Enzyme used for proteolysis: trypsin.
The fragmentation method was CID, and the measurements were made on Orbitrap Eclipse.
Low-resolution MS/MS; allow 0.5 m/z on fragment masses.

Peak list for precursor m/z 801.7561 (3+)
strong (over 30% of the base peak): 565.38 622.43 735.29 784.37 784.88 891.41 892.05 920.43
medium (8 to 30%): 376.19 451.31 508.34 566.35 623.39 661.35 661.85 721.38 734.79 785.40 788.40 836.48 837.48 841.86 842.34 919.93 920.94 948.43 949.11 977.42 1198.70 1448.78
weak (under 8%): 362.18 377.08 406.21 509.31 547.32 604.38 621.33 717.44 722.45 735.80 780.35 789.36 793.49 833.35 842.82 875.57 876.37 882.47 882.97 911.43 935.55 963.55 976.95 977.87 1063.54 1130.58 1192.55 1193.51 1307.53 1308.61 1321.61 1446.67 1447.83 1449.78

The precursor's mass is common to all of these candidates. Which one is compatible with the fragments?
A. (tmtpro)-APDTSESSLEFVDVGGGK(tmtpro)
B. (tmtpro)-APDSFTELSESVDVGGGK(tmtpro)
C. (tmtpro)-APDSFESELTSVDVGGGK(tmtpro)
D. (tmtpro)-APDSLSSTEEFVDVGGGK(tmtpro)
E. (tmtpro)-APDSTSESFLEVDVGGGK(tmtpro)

Answer D: (tmtpro)-APDSLSSTEEFVDVGGGK(tmtpro). Looking at matched b and y ions, we get 10 for A, 8 for B, 8 for C, 13 for D and 8 for E.

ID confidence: 99%
Peaks accounted for:
| m/z | ion |
|---|---|
| 451.31 | y1+ +K(tmtpro) |
| 508.34 | y2+ +G |
| 565.38 | y3+ +G |
| 622.43 | y4+ +G |
| 836.48 | y6+ +DV |
| 935.55 | y7+ +V |
| 376.19 | b1+ +(tmtpro)-A |
| 788.40 | b5+ |
| 875.57 | b6+ +S |
| 1063.54 | b8+ +ST |
| 1192.55 | b9+ +E |
| 1321.61 | b10+ +E |
| 661.35 | b10++ |
| 735.29 | b11++ +F |
| 784.88 | b12++ +V |
| 842.34 | b13++ +D |
| 891.41 | b14++ +V |
| 920.43 | b15++ +G |
| 948.43 | b16++ +G |
| 977.42 | b17++ +G |
| 547.32 | y3-H2O+ |
| 604.38 | y4-H2O+ |
| 882.47 | b14-H2O++ |
| 721.38 | y5+ or y11++ |
| 377.08 | b1+ iso1 |
| 509.31 | y2+ iso1 |
| 566.35 | y3+ iso1 |
| 623.39 | y4+ iso1 |
| 789.36 | b5+ iso1 |
| 837.48 | y6+ iso1 |
| 1193.51 | b9+ iso1 |